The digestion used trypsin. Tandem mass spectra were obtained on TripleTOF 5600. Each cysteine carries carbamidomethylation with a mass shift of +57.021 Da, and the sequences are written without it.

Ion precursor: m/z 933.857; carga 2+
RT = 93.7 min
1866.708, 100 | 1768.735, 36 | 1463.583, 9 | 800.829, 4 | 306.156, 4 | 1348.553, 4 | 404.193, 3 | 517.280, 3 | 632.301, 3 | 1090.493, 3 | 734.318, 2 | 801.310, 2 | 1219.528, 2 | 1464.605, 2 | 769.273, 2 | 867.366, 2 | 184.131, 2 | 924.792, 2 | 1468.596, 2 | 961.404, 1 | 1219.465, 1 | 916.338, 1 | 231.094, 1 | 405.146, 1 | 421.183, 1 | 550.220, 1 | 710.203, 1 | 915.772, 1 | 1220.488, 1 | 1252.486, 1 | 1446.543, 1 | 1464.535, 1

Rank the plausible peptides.
1. S(ph)VHDEEEEEADINDR - 99%

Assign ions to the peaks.
306.156 b3-98, 404.193 y3, 421.183 b4-98, 517.280 y4, 550.220 b5-98, 632.301 y5, 800.829 y13^2, 961.404 y8, 1090.493 y9, 1219.528 y10, 1252.486 b11-98, 1348.553 y11, 1446.543 y12-17, 1463.583 y12, 1866.708 precursor

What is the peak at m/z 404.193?
The peak at m/z 404.193 is assigned to y3, which represents the last 3 residues (NDR), charge 1+.

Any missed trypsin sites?
It has none.

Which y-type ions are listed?
y3, y4, y5, y8, y9, y10, y11, y12 and y13.